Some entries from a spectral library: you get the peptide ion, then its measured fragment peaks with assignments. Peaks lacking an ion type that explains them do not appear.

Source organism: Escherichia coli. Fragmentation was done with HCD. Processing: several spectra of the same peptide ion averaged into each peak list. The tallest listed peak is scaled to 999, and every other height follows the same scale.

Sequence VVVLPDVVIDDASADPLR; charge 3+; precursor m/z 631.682
171.149	500	a2
175.119	264	y1
199.144	587	b2
201.123	192	int(ID-CO)
229.118	73	int(ID)
298.212	383	b3
312.155	414	int(PDV)
385.255	999	y3
411.223	336	int(PDVV)
571.320	203	y5
658.352	345	y6
722.445	89	b7
729.390	147	y7
959.440	352	y9
1072.519	132	y10
Assignment confidence: 99%

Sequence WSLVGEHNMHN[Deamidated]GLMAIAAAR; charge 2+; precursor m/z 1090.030
175.119	332	y1
754.367	320	y14²⁺
809.393	177	b7
847.402	325	y16²⁺
873.500	999	y9
896.932	182	y17²⁺
923.440	197	b8
953.470	197	y18²⁺
988.525	759	y10
1054.479	217	b9
1081.030	346	precursor-H2O²⁺
1081.522	693	precursor-NH3²⁺
1125.583	470	y11
1191.537	253	b10
1256.628	240	y12
1306.562	369	b11
1370.666	284	y13
1507.730	193	y14
1693.799	198	y16
Assignment confidence: 99%

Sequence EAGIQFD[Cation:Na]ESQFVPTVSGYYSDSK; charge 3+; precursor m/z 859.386
101.071	196	immonium Q
120.081	999	immonium F
129.102	241	y1-H2O
130.086	207	y1-NH3
136.076	317	immonium Y
143.118	143	int(GI-CO)
147.113	234	y1
171.113	200	int(GI)
181.097	197	int(PT-H2O)
199.108	201	int(PT)
201.124	211	int(TV)
234.145	231	y2
436.204	205	y4
599.269	217	y5
819.350	138	y7
906.382	291	y8
1005.451	136	y9
1099.468	160	a10
1106.506	126	y10
1127.459	345	b10
1203.552	321	y11
1246.535	330	a11
1274.533	182	b11
Assignment confidence: 99%

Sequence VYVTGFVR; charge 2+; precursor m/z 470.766
72.082	962	immonium V
74.061	81	immonium T
120.081	273	immonium F
136.076	999	immonium Y
173.129	66	int(VT-CO)
175.119	258	y1
201.124	87	int(VT)
235.144	867	a2
263.139	413	b2
478.278	154	y4
579.326	466	y5
678.394	627	y6
841.458	118	y7
Assignment confidence: 99%